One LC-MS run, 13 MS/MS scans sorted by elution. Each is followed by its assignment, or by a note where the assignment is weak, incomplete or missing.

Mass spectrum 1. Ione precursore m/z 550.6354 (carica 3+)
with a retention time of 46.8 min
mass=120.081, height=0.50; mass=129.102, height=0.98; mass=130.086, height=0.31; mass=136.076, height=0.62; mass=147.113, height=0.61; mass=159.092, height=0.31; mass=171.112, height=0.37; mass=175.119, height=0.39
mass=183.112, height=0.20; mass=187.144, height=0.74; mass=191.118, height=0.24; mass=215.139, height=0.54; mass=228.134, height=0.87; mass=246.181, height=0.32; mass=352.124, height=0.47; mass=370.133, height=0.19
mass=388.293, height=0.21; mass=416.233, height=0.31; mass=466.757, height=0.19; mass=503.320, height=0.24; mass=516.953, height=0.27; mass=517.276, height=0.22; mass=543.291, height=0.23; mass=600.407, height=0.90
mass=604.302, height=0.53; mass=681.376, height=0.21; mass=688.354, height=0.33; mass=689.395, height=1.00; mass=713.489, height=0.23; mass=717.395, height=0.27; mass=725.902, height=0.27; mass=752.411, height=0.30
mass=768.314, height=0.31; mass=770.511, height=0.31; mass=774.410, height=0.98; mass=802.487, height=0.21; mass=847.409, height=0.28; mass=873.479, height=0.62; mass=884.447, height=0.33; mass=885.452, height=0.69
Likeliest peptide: TPYEKDLIWDKIK isolated at M+1
Certainty: 99%
PTMs: none
Source protein: LysM domain-containing protein (SAMN05192540_0070, A0A1H4J1T8)
Position in protein: 39-51
Precursor neutral mass: 1648.884 Da (M+1 peak)
Residues whose order the peaks leave open: T1-P2, Y3-L7, K11-I12
Peak annotations: {"y1": 147.11, "y3": 388.29, "y4": 503.32, "y5": 689.40, "y6": 802.49, "y11++": 725.90, "b7": 847.41, "y1-H2O": 129.10, "y1-NH3": 130.09, "y11-NH3++": 717.40, "a2": 171.11, "int IWDK": 543.29, "Y immonium": 136.08, "W immonium": 159.09}

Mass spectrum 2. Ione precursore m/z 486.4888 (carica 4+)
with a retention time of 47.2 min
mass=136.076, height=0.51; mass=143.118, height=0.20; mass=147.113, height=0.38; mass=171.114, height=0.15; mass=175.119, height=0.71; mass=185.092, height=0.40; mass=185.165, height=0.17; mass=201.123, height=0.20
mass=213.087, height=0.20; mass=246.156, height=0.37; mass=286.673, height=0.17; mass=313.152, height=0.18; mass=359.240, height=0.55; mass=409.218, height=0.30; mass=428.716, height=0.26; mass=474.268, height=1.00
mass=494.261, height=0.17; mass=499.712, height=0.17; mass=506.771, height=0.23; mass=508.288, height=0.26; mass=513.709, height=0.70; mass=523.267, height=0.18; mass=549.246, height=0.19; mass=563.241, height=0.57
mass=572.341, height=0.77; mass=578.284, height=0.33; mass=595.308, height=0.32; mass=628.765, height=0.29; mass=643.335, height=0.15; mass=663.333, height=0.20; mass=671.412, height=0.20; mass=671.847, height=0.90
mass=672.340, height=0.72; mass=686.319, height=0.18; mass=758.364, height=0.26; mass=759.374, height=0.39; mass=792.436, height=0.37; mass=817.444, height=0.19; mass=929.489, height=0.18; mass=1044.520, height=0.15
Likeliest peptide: ADDKENSEHVMLVDLAR isolated at M+1
Certainty: 90%
PTMs: none
Precursor neutral mass: 1941.926 Da (M+1 peak)
Residues whose order the peaks leave open: A1-H9, L12-V13
Peak annotations: {"y1": 175.12, "y2": 246.16, "y3": 359.24, "y4": 474.27, "b9++": 513.71, "b10++": 563.24, "b11++": 628.77}

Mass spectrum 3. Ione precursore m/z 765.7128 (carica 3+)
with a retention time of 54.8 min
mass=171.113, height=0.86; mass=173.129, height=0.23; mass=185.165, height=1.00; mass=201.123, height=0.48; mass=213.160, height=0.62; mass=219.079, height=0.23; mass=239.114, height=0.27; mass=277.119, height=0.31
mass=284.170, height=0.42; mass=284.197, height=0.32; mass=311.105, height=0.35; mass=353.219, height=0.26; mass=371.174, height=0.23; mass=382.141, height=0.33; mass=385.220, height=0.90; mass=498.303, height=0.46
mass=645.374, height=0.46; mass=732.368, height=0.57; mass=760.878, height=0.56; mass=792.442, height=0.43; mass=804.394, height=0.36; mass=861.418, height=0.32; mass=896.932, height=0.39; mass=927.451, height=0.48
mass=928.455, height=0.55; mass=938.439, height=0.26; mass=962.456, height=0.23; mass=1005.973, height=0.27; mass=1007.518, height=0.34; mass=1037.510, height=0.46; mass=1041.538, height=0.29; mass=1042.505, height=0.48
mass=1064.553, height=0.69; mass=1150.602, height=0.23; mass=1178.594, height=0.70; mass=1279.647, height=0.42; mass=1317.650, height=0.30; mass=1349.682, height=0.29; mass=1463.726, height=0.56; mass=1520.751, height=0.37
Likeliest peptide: GILSMANSGPSTNGSQFFITHK isolated at M+1
Certainty: 99%
PTMs: none
Precursor neutral mass: 2294.117 Da (M+1 peak)
Residues whose order the peaks leave open: G1-I2, G14-Q16, H21-K22
Peak annotations: {"y2": 284.17, "y3": 385.22, "y4": 498.30, "y5": 645.37, "y6": 792.44, "y9": 1064.55, "y10": 1178.59, "y11": 1279.65, "y13": 1463.73, "y13++": 732.37, "y14": 1520.75, "y14++": 760.88, "y15++": 804.39, "y16++": 861.42, "y17++": 896.93, "y18++": 962.46, "y19++": 1005.97, "b2": 171.11, "b3": 284.20, "b10": 928.46, "b4-H2O": 353.22, "int LS-CO": 173.13, "int LS": 201.12, "int SM": 219.08, "int TH": 239.11}

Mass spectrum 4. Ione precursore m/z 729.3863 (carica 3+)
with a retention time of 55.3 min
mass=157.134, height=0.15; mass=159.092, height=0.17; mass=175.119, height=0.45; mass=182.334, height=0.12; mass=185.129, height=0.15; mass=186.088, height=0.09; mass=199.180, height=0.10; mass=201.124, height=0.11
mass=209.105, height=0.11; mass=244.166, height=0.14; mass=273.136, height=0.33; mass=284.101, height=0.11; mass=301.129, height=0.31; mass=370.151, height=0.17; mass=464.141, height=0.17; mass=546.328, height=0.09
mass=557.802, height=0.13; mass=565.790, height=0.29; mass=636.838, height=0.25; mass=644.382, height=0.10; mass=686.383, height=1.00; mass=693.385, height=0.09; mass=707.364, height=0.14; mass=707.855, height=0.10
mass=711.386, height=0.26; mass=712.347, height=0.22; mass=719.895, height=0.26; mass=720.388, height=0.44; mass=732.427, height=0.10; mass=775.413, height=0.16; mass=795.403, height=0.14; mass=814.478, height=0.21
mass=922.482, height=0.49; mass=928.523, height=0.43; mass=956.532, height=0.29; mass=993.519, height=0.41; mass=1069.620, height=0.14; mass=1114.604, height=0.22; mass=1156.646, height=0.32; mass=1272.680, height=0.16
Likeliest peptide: KADFGYLLSANSNASVIATNK isolated at M+2
Certainty: 55%
Precursor neutral mass: 2185.137 Da (M+2 peak)
Peak annotations: {"y5": 546.33, "y7": 732.43, "b7": 795.40}

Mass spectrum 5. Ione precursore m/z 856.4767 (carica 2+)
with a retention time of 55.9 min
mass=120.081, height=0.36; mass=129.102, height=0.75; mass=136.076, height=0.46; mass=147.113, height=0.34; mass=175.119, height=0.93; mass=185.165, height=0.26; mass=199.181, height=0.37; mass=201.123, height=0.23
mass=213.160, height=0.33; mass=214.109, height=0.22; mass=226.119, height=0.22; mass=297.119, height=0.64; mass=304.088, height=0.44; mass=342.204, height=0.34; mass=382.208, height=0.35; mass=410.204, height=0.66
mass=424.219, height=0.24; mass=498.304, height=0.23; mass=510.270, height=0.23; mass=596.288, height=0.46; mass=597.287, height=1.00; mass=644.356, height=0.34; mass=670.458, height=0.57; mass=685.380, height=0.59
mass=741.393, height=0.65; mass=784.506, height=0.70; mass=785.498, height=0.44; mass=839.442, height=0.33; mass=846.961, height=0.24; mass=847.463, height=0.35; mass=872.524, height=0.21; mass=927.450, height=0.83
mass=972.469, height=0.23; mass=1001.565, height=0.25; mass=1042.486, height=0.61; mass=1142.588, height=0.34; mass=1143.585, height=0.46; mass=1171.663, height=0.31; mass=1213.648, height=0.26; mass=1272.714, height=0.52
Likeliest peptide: ILDRGEAGDNVGILLR isolated at M+1
Certainty: 65%
Precursor neutral mass: 1710.939 Da (M+1 peak)
Peak annotations: {"y1": 175.12, "y6": 670.46, "y7": 784.51, "y12": 1213.65, "y13++": 685.38, "b3": 342.20, "b4": 498.30, "b9": 927.45, "a2": 199.18, "p-H2O++": 846.96, "p-NH3++": 847.46}

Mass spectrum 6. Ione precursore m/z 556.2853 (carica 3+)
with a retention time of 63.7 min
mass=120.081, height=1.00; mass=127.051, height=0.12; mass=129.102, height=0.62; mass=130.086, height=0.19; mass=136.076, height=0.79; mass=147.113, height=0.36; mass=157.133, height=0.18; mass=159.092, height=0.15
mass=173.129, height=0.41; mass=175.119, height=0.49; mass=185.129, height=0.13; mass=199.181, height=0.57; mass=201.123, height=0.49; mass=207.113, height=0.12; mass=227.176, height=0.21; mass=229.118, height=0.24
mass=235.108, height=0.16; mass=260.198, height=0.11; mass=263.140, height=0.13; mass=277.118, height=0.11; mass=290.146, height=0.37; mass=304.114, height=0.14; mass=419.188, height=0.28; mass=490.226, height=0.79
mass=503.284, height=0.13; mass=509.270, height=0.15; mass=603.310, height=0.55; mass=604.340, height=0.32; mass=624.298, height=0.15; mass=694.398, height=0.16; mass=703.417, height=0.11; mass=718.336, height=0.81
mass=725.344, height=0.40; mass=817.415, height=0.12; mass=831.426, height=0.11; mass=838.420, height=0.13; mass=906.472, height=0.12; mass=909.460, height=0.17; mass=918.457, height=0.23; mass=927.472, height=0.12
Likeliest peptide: IIGTSFESLDLAEDR isolated at M+1
Certainty: 70%
Alternatives: ILGTSFESLDLAEDR isolated at M+1 30%
The I/L forms fit the peaks equally well.
Precursor neutral mass: 1665.834 Da (M+1 peak)
Peak annotations, assuming the first: {"y1": 175.12, "y2": 290.15, "y3": 419.19, "y4": 490.23, "y5": 603.31, "y6": 718.34, "y7": 831.43, "y8": 918.46, "b2": 227.18, "b8-H2O": 817.42, "a2": 199.18, "int LA-CO": 157.13, "int SL-CO": 173.13, "int LA": 185.13, "int SL": 201.12, "int SF-CO": 207.11, "int LD": 229.12, "int SF": 235.11, "int FE": 277.12, "F immonium": 120.08}

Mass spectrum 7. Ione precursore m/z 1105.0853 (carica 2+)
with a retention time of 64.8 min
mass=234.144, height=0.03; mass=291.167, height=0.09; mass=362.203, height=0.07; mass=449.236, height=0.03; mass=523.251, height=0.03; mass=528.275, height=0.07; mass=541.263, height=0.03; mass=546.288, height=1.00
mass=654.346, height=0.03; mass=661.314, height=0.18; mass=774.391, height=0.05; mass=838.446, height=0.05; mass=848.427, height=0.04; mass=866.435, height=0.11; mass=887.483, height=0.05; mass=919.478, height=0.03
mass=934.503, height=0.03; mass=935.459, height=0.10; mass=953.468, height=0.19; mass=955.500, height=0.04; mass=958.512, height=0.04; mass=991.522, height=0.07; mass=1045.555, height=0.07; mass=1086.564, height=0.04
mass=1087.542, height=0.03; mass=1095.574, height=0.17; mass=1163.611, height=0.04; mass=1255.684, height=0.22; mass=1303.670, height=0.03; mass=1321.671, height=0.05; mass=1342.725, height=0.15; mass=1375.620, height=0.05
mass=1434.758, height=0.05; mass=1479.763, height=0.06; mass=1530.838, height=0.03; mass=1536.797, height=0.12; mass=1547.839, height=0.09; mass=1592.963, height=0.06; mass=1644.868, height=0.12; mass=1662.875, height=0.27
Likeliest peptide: EGIATSIGHSPISALIDPSAGSK isolated at M+1
Certainty: 99%
PTMs: none
Precursor neutral mass: 2208.156 Da (M+1 peak)
Residues whose order the peaks leave open: E1-A4, T5-I7, P11-I12, S22-K23
Peak annotations: {"y2": 234.14, "y3": 291.17, "y4": 362.20, "y5": 449.24, "y6": 546.29, "y7": 661.31, "y8": 774.39, "y9": 887.48, "y10": 958.51, "y11": 1045.56, "y13": 1255.68, "y14": 1342.73, "y15": 1479.76, "y16": 1536.80, "y19++": 919.48, "b9": 866.44, "b10": 953.47, "b12": 1163.61, "b14": 1321.67, "b15": 1434.76, "b16": 1547.84, "b17": 1662.88, "y6-H2O": 528.28, "b6-H2O": 541.26, "b7-H2O": 654.35, "b9-H2O": 848.43, "b10-H2O": 935.46, "b14-H2O": 1303.67, "b17-H2O": 1644.87, "p-H2O++": 1095.57}

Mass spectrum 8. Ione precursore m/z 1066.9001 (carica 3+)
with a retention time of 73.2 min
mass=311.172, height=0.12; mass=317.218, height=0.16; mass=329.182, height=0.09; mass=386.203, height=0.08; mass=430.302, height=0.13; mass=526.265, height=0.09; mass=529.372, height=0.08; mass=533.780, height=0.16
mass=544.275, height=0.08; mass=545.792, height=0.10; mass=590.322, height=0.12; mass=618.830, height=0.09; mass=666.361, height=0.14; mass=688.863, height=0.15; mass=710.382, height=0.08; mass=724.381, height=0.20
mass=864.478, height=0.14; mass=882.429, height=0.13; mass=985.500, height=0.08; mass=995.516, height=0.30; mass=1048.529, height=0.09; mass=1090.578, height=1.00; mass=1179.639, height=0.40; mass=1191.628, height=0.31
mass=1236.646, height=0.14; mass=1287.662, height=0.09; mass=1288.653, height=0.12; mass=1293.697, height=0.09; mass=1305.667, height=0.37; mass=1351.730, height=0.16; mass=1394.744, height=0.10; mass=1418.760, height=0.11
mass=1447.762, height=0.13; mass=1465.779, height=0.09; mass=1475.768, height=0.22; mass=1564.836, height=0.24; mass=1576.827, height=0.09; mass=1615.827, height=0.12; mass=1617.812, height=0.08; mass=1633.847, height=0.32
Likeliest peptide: NTLSHLSELALGGTAVGTGLNTPEGYDVLVAK isolated at M+1
Certainty: 99%
PTMs: none
Precursor neutral mass: 3197.678 Da (M+1 peak)
Residues whose order the peaks leave open: N1-L3, S4-L6, S7-E8, G13-T14, P23-E24, G25-D27, V30-K32
Peak annotations: {"y3": 317.22, "y4": 430.30, "y5": 529.37, "y8": 864.48, "y10": 1090.58, "y10++": 545.79, "y11": 1191.63, "y12": 1305.67, "y13": 1418.76, "y14": 1475.77, "y15": 1576.83, "y16": 1633.85, "b3": 329.18, "b6": 666.36, "b8": 882.43, "b9": 995.52, "b10++": 533.78, "b11": 1179.64, "b11++": 590.32, "b12": 1236.65, "b12++": 618.83, "b14": 1394.74, "b15": 1465.78, "b16": 1564.84, "y12-H2O": 1287.66, "y12-NH3": 1288.65, "y16-H2O": 1615.83, "b3-H2O": 311.17, "b14-H2O++": 688.86, "b15-H2O": 1447.76, "b15-H2O++": 724.38, "int TGLN": 386.20}

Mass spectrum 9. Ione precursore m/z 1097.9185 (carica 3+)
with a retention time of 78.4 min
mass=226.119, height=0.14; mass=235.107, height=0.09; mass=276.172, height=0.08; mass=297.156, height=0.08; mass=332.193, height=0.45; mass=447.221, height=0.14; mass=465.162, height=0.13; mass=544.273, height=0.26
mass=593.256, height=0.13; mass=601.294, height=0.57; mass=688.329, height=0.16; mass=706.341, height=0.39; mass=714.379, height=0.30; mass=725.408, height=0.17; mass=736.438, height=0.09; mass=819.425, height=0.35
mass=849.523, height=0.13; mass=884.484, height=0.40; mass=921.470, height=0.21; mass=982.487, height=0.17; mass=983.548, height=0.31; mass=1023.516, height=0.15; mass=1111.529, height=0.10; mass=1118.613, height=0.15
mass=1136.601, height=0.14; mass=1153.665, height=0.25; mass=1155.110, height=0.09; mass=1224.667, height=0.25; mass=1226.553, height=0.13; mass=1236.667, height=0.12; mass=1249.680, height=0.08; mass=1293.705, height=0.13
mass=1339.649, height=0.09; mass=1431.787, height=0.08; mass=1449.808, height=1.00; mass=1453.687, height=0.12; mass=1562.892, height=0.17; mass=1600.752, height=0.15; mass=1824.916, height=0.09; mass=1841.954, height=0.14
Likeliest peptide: AYDDKLLYEDLNFKLPQAGIVGIIGPN[Deamidated]GAGK isolated at M+1
Certainty: 90%
PTMs: deamidation on N27
Source protein: Energy-dependent translational throttle protein EttA (ettA, A0A1H4QLP4)
Position in protein: 341-371
Precursor neutral mass: 3290.734 Da (M+1 peak)
Residues whose order the peaks leave open: A1-Y2, P16-A18, G19-I20, G22-I23, G28-K31
Peak annotations: {"y4": 332.19, "y5": 447.22, "y6": 544.27, "y7": 601.29, "y8": 714.38, "y10": 884.48, "y11": 983.55, "y13": 1153.67, "y16": 1449.81, "y16++": 725.41, "y17": 1562.89, "y24++": 1236.67, "b2": 235.11, "b4": 465.16, "b5": 593.26, "b6": 706.34, "b7": 819.43, "b8": 982.49, "b9": 1111.53, "b10": 1226.55, "b11": 1339.65, "b12": 1453.69, "b13": 1600.75, "b15++": 921.47, "b6-H2O": 688.33, "b15-NH3": 1824.92, "int PQ": 226.12, "int FK": 276.17, "int PQA": 297.16}

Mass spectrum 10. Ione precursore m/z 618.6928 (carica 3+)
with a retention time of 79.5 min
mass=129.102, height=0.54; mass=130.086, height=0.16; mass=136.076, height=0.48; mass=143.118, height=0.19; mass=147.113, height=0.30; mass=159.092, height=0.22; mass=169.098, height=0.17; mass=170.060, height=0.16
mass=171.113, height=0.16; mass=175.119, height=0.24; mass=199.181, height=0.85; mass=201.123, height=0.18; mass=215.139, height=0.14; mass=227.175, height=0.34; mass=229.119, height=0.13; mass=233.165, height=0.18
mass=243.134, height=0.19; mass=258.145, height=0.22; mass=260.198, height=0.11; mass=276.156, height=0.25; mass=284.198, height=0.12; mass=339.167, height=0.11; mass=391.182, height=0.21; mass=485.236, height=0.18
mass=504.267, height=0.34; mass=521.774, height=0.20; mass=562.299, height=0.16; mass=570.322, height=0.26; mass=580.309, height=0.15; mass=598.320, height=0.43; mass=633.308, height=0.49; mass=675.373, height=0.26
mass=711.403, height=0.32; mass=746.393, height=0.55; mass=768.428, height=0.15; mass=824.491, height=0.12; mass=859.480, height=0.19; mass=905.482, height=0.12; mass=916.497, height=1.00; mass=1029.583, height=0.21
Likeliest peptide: ILPASTAGLIGLLELDEK isolated at M+1
Certainty: 99%
PTMs: none
Precursor neutral mass: 1853.057 Da (M+1 peak)
Residues whose order the peaks leave open: P3-G8
Peak annotations: {"y1": 147.11, "y2": 276.16, "y3": 391.18, "y4": 504.27, "y5": 633.31, "y6": 746.39, "y7": 859.48, "y8": 916.50, "y9": 1029.58, "b2": 227.18, "b8": 711.40, "b9": 824.49, "y1-H2O": 129.10, "y1-NH3": 130.09, "y2-H2O": 258.15, "a2": 199.18, "int GL-CO": 143.12, "int PA": 169.10, "int GL": 171.11, "int LD-CO": 201.12, "int LE-CO": 215.14, "int LD": 229.12, "int LE": 243.13, "int GLI": 284.20, "int PASTAG": 485.24}

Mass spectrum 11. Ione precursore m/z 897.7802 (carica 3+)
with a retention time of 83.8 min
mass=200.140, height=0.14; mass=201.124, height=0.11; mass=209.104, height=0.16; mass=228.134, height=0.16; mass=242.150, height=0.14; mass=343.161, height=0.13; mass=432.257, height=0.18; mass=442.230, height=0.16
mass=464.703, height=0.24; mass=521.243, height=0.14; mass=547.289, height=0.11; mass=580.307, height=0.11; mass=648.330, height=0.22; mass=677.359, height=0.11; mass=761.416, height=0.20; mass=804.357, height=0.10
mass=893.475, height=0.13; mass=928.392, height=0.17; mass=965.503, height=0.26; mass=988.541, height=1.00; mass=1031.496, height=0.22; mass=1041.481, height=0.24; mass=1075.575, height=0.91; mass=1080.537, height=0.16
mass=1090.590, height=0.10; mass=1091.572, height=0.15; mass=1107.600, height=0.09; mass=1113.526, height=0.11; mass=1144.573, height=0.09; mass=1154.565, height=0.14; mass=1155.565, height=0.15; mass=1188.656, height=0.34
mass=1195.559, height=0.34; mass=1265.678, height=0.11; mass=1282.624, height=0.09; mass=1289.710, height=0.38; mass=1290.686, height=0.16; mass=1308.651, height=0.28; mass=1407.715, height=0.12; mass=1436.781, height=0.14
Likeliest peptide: AHPDVFNM[Oxidation]LLQVLDDGFLTDSLGR isolated at M+2
Certainty: 99%
PTMs: oxidation on M8
Precursor neutral mass: 2690.319 Da (M+2 peak)
Residues whose order the peaks leave open: A1-H2, P3-M8, G16-F17, S21-R24
Peak annotations: {"y4": 432.26, "y5": 547.29, "y6": 648.33, "y7": 761.42, "y9": 965.50, "y10": 1080.54, "y11": 1195.56, "y12": 1308.65, "y13": 1407.72, "b2": 209.10, "b8": 928.39, "b8++": 464.70, "b9": 1041.48, "b9++": 521.24, "b10": 1154.57, "b11": 1282.62, "b10 isotope": 1155.57}

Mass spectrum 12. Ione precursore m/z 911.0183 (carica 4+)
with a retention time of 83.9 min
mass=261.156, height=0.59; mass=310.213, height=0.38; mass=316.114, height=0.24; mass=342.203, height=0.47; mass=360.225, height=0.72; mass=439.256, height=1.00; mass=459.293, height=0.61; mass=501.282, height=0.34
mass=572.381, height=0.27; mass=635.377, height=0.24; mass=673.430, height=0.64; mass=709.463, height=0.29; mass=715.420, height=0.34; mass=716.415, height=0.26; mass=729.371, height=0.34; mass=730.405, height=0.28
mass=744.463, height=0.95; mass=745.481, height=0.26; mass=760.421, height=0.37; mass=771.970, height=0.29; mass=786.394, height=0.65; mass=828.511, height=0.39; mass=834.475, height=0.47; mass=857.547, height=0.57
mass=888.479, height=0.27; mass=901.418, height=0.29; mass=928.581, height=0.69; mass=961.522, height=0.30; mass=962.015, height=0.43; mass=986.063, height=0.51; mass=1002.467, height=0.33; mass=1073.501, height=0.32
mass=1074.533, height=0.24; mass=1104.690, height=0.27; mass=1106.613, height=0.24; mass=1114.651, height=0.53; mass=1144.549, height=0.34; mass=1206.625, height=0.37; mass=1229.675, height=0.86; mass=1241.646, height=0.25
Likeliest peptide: DLLPVLEPVAQSGKPLLIIAEDVDGEALATLVVNK isolated at M+1
Certainty: 90%
PTMs: none
Precursor neutral mass: 3640.044 Da (M+1 peak)
Residues whose order the peaks leave open: D1-L3, V5-V23, G25-E26, N34-K35
Peak annotations: {"y2": 261.16, "y3": 360.23, "y4": 459.29, "y5": 572.38, "y6": 673.43, "y7": 744.46, "y8": 857.55, "y9": 928.58, "y11": 1114.65, "y12": 1229.68, "b3": 342.20, "b4": 439.26, "int LPV": 310.21, "int AED": 316.11, "int PVLEPV": 635.38}

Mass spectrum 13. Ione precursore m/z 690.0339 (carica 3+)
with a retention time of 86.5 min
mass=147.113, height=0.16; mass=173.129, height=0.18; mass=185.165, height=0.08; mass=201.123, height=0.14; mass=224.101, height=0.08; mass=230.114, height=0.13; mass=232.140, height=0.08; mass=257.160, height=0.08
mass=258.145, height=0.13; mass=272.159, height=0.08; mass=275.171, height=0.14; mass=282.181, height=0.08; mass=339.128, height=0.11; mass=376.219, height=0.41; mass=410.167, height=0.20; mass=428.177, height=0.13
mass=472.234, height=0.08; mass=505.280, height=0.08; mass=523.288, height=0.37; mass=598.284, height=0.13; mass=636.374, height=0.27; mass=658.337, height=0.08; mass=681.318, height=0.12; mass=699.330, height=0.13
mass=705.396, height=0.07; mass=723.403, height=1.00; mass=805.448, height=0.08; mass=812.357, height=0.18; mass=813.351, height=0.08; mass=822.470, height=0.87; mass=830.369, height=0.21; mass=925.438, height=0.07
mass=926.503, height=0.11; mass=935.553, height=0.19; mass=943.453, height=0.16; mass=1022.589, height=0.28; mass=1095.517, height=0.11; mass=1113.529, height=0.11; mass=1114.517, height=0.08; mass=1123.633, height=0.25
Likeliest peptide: DGPSAGITMLTSLVSLFTQK isolated at M+2
Certainty: 99%
PTMs: none
Precursor neutral mass: 2067.080 Da (M+2 peak)
Residues whose order the peaks leave open: D1-A5, G6-I7
Peak annotations: {"y1": 147.11, "y2": 275.17, "y3": 376.22, "y4": 523.29, "y5": 636.37, "y6": 723.40, "y7": 822.47, "y8": 935.55, "y9": 1022.59, "y10": 1123.63, "b5": 428.18, "b7": 598.28, "b8": 699.33, "b9": 830.37, "b10": 943.45, "y2-H2O": 257.16, "y2-NH3": 258.15, "y4-H2O": 505.28, "y6-H2O": 705.40, "y7-NH3": 805.45, "b4-H2O": 339.13, "b5-H2O": 410.17, "b8-H2O": 681.32, "b9-H2O": 812.36, "b10-H2O": 925.44, "b12-H2O": 1113.53, "int SL-CO": 173.13, "int SL": 201.12, "int TQ": 230.11, "int GIT": 272.16}

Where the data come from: Sampled organism(s): Maribacter sp. MAR_2009_72. Sample details: strain: MAR_2009_72 (DSM 29384); material: cells; medium: HaHa_100V with 0.3 g/L casamino acids; treatment: galactose; dose: 2 g/L; time: harvest at OD600 0.25. Enzymatic digestion was performed using trypsin. Run on Q Exactive HF, fragmented with HCD.